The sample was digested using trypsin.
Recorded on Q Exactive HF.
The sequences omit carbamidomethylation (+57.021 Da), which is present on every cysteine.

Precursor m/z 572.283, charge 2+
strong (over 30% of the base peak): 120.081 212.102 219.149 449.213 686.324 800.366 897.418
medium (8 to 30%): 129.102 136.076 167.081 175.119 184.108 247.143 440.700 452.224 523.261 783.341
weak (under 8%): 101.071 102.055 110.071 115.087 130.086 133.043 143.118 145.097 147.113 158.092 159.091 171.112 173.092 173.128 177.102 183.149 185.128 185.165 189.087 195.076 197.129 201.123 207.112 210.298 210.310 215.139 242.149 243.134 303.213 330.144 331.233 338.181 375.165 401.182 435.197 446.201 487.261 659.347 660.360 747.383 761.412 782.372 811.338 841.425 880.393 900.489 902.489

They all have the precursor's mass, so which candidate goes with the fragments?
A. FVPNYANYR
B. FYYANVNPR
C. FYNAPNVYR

FVPNYANYR, candidate A.

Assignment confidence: 99%
Matched peaks:
- y1, 175.119
- y2, 338.181
- y3, 452.224
- y4, 523.261
- y5, 686.324
- y6, 800.366
- y7, 897.418
- y7^2, 449.213
- b2, 247.143
- y1-17, 158.092
- y3-17, 435.197
- y6-17, 783.341
- y7-17, 880.393
- y7-17^2, 440.700
- a2, 219.149
- internal-PN-28, 184.108
- internal-VP, 197.129
- internal-PN, 212.102
- internal-PNY, 375.165
- internal-PNYA, 446.201
- imm F, 120.081
- imm Y, 136.076